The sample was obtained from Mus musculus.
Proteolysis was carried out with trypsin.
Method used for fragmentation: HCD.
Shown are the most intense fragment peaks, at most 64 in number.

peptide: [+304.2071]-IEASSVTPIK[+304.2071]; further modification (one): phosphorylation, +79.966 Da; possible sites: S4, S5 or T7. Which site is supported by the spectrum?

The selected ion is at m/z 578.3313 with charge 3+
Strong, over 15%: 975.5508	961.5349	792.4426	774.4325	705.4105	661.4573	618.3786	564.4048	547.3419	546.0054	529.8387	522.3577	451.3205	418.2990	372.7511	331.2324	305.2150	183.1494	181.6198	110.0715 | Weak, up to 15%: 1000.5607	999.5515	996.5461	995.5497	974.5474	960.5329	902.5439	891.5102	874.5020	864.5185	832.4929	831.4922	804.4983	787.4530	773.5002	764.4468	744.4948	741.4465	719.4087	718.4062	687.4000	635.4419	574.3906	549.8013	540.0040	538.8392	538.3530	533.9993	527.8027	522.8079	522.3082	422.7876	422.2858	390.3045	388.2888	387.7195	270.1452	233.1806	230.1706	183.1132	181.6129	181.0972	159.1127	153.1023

T7 is the site: [+304.2071]-IEASSVT[+79.9663]PIK[+304.2071]. b5 at 792.4426 and b6 at 891.5102 can be explained by T7 but not by S5. The evidence from b4 at 705.4105, b5 at 792.4426 and b6 at 891.5102 fits T7 and not S4.

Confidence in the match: almost certain, 99%
Fragment ions:
ion	m/z
cleaved tag	305.2150
y3^2	331.2324
y4-H3PO4^2	372.7511
a1	390.3045
b1	418.2990
y5-H3PO4^2	422.2858
y1	451.3205
b2	547.3419
y2	564.4048
b3	618.3786
y3	661.4573
b4-H2O	687.4000
b4	705.4105
y4-H3PO4	744.4948
a5	764.4468
b5-H2O	774.4325
b5	792.4426
b6	891.5102
b7-H3PO4	974.5474